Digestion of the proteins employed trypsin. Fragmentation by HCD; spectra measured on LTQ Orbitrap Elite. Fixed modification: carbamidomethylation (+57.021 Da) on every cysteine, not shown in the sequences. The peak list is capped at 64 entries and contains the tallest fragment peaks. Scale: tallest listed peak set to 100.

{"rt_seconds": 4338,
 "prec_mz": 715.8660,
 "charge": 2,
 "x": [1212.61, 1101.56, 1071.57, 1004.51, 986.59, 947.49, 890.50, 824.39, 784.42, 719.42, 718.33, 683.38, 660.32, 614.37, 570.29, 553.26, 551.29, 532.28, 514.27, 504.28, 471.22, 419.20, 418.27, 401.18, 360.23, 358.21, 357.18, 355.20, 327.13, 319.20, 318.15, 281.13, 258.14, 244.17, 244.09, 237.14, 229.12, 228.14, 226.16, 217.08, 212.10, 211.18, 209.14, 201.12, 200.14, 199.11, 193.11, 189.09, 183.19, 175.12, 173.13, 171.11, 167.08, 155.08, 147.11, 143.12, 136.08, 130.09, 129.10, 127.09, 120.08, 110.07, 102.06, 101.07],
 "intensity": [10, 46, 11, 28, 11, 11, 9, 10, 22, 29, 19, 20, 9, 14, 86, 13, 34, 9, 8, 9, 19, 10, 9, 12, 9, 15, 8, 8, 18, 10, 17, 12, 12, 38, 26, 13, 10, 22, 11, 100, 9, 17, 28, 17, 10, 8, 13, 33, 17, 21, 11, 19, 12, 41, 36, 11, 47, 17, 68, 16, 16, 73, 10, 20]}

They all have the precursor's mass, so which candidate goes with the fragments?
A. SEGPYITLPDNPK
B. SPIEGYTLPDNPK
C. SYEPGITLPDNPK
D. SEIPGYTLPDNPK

D, sequence SEIPGYTLPDNPK.

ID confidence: confident, 99%
Peak annotations: 102.06 (immonium E), 127.09 (int(PG-CO)), 129.10 (y1-H2O), 130.09 (y1-NH3), 136.08 (immonium Y), 147.11 (y1), 155.08 (int(PG)), 189.09 (a2), 212.10 (int(NP)), 217.08 (b2), 226.16 (y2-H2O), 244.17 (y2), 318.15 (int(PGY)), 327.13 (int(PDN)), 358.21 (y3), 419.20 (int(PGYT)), 532.28 (int(PGYTL)), 551.29 (y10 2+), 553.26 (y5-NH3), 570.29 (y5), 683.38 (y6), 784.42 (y7), 947.49 (y8), 1004.51 (y9), 1101.56 (y10)